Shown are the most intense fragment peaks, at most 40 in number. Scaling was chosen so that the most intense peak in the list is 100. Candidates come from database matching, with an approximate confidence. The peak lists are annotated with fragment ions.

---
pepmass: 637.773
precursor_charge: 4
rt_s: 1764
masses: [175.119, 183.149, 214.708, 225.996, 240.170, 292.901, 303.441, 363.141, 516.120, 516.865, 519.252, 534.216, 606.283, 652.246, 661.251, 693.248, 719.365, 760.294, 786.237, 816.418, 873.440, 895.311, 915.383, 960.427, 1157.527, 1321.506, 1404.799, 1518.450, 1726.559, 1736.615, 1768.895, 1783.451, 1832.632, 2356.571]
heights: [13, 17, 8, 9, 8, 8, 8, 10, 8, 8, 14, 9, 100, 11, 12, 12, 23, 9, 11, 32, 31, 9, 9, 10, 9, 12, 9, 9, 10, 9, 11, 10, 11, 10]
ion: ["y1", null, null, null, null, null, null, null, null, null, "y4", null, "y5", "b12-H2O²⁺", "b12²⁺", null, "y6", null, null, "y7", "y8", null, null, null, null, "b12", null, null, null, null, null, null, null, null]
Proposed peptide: DKDSDKEDEDSGPPC(cam)GPISTNER 0.90
Formula: C100H158N30O46S | Intensity explained: 51% | Backbone bonds with an ion: 7 of 22 | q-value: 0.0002 | Taxon: Sparus aurata | Order not fixed by the main ion series: D1-G12, P13-C15, T20-E22

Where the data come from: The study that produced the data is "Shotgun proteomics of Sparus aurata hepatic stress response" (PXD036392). Biological source: Sparus aurata. The sample: material: liver; trial: hypoxia; time: 48 h. Protein digestion was performed with trypsin. Instrument | Q Exactive.